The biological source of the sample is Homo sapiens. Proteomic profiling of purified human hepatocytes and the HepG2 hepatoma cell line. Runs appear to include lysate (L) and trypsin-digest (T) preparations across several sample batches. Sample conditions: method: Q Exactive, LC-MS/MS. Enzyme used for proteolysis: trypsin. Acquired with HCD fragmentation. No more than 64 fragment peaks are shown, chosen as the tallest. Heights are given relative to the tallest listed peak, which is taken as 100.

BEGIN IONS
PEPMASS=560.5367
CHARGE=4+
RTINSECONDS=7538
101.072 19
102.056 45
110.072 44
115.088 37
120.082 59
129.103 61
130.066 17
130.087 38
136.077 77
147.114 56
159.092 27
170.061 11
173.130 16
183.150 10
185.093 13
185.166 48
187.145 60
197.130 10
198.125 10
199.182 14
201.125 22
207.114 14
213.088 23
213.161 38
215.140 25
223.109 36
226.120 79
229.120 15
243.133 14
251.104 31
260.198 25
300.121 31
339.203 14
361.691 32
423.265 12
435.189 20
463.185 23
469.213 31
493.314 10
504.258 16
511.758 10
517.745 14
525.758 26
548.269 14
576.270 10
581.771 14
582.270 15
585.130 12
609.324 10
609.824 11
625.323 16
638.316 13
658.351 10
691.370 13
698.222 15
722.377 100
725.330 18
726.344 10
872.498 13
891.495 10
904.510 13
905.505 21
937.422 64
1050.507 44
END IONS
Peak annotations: y1 +K = 147.114 | y2 +L = 260.198 | y3 +Y = 423.265 | y5 +SD = 625.323 | y6 +P = 722.377 | y6++ = 361.691 | b7 = 937.422 | b7++ = 469.213 | b8 +I = 1050.507 | b8++ = 525.758 | b10++ +PQ = 638.316 | y1-H2O = 129.103 | y1-NH3 = 130.087 | PSD internal = 300.121 | IPQ internal = 339.203 | PSDY internal = 463.185 | PSDYL internal = 576.270 | immonium Q = 101.072 | immonium E = 102.056 | immonium Y = 136.077
Proposed peptide: YYRQNPDIPQLEPSDYLK
Confidence in the match: confident, 99%
Modifications: none
Elemental formula: C102H151N25O32
Calculated mass: 2238.0957 Da
Precursor error: +9.8 ppm
Protein: Peroxisomal bifunctional enzyme (EHHADH, Q08426)
Organism: Homo sapiens
Order not shown by the fragments: Y1-D7, P9-Q10, L11-E12, S14-D15